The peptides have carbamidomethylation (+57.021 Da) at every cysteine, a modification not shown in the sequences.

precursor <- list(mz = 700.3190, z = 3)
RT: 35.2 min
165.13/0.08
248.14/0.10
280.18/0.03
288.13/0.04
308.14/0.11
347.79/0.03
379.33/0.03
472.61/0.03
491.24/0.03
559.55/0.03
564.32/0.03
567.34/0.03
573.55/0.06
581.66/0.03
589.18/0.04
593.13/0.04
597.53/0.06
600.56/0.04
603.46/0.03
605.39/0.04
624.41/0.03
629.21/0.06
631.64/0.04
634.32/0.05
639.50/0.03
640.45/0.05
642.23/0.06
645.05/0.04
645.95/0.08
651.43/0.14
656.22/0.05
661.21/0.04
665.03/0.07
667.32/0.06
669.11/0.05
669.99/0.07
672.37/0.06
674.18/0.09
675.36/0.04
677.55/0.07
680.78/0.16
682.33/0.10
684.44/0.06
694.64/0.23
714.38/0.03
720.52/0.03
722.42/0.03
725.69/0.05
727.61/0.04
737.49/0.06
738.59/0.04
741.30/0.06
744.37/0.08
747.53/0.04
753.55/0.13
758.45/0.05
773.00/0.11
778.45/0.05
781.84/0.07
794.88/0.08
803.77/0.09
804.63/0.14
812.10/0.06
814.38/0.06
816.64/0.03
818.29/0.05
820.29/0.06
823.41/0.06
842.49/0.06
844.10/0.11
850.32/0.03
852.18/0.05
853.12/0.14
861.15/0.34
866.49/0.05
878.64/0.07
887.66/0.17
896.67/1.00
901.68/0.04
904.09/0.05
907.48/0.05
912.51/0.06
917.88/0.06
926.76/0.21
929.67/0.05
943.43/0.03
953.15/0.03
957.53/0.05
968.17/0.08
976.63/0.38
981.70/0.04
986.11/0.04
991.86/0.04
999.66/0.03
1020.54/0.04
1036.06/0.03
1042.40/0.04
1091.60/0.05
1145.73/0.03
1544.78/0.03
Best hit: FCANTCAECRKPIGADTK
Estimated confidence: highly likely
Close rivals: n/a
Mods: only the fixed ones; Formula: C85H139N27O29S3; Calculated mass: 2097.9394 Da; Error: -2.0 ppm; Matched intensity: 41%; Cleavages seen: 8 of 17; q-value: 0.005; Protein's organism: Pogona vitticeps; Measured neutral mass: 2097.935 Da
Fragment assignments: 248.14 y2; 280.18 a2; 308.14 b2; 491.24 y5; 651.43 y17^3; 694.64 precursor-H2O^3; 753.55 y13^2; 794.88 y14-H2O^2; 803.77 y14^2; 861.15 y15^2; 887.66 y16-H2O^2; 896.67 y16^2; 926.76 b16^2; 968.17 b17-H2O^2 or y17-NH3^2; 976.63 y17^2; 1145.73 y10

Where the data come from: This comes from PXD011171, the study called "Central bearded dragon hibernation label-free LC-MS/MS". Species of origin: Pogona vitticeps. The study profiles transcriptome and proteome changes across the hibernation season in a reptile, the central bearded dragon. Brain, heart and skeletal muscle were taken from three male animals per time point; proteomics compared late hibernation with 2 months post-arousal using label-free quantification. Tissue homogenized in RIPA buffer with protease inhibitors, trypsin digestion, nanoLC C18 60 min gradient, Orbitrap Fusion Lumos positive DDA, HCD with ion-trap MS2, label-free quantification, Mascot search. The protease used was trypsin. Tandem mass spectra were obtained on Orbitrap Fusion Lumos. MS2 resolution: low (0.5 m/z tolerance).